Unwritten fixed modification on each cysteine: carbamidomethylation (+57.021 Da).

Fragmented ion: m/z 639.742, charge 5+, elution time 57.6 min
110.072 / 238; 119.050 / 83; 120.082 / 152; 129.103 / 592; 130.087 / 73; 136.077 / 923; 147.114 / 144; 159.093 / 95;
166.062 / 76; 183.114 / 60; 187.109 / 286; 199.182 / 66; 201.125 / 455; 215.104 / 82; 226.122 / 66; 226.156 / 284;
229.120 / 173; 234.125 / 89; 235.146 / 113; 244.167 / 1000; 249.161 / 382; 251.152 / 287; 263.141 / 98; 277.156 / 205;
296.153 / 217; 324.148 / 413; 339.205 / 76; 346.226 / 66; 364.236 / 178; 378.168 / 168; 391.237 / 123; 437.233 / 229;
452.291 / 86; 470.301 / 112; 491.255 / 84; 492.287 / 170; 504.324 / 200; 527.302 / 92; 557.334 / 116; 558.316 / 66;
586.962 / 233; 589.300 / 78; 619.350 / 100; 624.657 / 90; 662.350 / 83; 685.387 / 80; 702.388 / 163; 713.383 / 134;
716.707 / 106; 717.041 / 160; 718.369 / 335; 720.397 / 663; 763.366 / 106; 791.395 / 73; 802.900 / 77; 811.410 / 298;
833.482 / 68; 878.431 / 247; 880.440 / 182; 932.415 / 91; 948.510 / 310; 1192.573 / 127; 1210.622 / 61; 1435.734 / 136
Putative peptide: DLKLSYLDVYLIHWPQGFKSGDDLFPK
Certainty: 99%
Mods: none
Molecular formula: C153H224N34O41
Calculated mass: 3193.6488 Da
Intensity explained: 88%
Protein match: Aldo-keto reductase family 1 member B10 (AKR1B10, O60218)
Protein positions: 99-125
Peak annotations:
imm H: 110.072
imm F: 120.082
y1-H2O: 129.103
y1-NH3: 130.087
imm Y: 136.077
y1: 147.114
imm W: 159.093
internal DV-CO: 187.109
a2: 201.125
internal DV: 215.104
internal PQ: 226.122
y2-H2O: 226.156
b2: 229.120
internal VY-CO: 235.146
y2: 244.167
internal YL-CO: 249.161
internal IH: 251.152
internal VY: 263.141
internal YL: 277.156
internal HW-CO: 296.153
internal HW: 324.148
b3-H2O: 339.205
internal LIH: 364.236
internal DVY: 378.168
y3: 391.237
internal IHW: 437.233
b4-H2O: 452.291
b4: 470.301
internal YLDV: 491.255
internal KLSY: 492.287
y4: 504.324
internal YLIH: 527.302
b5: 557.334
y15+++: 586.962
y5: 619.350
y16+++: 624.657
b6-H2O: 702.388
y18+++: 716.707
y18+++ iso1: 717.041
y13++: 718.369
b6: 720.397
y7: 791.395
y14-NH3++: 802.900
y14++: 811.410
b7: 833.482
y8: 878.431
b8: 948.510
y13: 1435.734

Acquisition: Sample: Homo sapiens. Protease used: trypsin. Fragmentation was carried out by HCD.